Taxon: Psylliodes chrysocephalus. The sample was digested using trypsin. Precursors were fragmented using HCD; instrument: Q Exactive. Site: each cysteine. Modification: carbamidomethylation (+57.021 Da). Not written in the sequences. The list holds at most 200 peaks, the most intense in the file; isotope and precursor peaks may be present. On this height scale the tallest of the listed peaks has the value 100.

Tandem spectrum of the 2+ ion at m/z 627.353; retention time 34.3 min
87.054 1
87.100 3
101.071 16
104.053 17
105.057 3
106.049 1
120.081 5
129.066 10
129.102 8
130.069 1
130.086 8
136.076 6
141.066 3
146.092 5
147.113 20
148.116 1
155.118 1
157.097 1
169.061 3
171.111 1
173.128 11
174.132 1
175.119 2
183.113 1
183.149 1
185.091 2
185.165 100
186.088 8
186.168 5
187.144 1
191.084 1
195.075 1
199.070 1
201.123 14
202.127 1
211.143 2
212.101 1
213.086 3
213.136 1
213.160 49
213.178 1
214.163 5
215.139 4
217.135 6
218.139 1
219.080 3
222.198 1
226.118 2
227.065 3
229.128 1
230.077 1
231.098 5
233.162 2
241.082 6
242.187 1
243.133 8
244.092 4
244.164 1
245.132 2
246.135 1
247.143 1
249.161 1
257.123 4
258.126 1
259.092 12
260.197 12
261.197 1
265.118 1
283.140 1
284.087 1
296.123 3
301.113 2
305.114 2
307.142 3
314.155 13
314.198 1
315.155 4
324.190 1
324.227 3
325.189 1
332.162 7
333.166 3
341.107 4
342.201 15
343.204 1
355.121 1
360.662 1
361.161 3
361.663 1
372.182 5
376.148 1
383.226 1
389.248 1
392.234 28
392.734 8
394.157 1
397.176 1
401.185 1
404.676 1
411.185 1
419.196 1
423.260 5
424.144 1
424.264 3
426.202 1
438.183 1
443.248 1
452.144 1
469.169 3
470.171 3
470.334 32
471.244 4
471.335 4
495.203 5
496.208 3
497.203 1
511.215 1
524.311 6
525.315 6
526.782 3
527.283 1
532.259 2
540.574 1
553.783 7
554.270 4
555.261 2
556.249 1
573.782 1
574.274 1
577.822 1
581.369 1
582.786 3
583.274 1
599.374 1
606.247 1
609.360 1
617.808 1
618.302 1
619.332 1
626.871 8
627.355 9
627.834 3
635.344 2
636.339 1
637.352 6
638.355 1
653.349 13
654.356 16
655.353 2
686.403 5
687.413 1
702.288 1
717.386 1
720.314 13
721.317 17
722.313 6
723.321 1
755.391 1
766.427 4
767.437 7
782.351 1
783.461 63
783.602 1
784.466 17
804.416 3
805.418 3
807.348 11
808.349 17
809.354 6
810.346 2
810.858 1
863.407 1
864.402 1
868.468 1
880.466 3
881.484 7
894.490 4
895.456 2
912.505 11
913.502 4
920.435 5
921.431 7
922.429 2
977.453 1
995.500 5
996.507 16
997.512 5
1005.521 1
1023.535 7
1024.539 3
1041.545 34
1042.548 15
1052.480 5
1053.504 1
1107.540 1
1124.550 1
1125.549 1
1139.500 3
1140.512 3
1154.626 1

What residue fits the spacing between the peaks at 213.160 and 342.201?
Between the peaks lies a gap of 129.041, matching glutamate (E), for which the residue mass is 129.043.

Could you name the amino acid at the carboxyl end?
K (lysine).

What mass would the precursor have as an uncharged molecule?
Neutral mass: 1252.691 Da; formula: (m/z − 1.00728) × 2.

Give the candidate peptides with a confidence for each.
VIEEPSEPLIK
Match confidence: 0.99
Other possibilities: none

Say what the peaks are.
ion	m/z
y1+	147.113
y2+	260.197
y4+	470.334
y5+	599.374
y6+	686.403
y7+	783.461
y7++	392.234
y8+	912.505
y9+	1041.545
y10+	1154.626
y10++	577.822
b2+	213.160
b3+	342.201
b4+	471.244
y1-H2O+	129.102
y1-NH3+	130.086
y2-H2O+	242.187
y5-H2O+	581.369
y7-NH3+	766.427
y7-H2O++	383.226
y8-H2O+	894.490
y9-H2O+	1023.535
b3-H2O+	324.190
b8-H2O+	863.407
a2+	185.165
a4+	443.248
prec++	627.355
internal PS-CO	157.097
internal PL-CO	183.149
internal PS	185.091
internal PL	211.143
internal IE-CO	215.139
internal EE-CO	231.098
internal EE-H2O	241.082
internal IE	243.133
internal EE	259.092
internal PLI	324.227
internal PSEP	411.185
internal PSEPLI	637.352
y1+ 13C	148.116
a2+ 13C	186.168
b2+ 13C	214.163
y2+ 13C	261.197
b3+ 13C	343.204
y7++ 13C	392.734
y4+ 13C	471.335
internal PSEPLI 13C	638.355
y7+ 13C	784.466
y8+ 13C	913.502
y9-H2O+ 13C	1024.539
y9+ 13C	1042.548
Probably mixed in: LSMLSPQGMCK (2+), giving b2+ 201.123, y2+ 307.142, b3+ 332.162, y3+ 438.183, y4+ 495.203, y6+ 720.314, y7+ 807.348, y8+ 920.435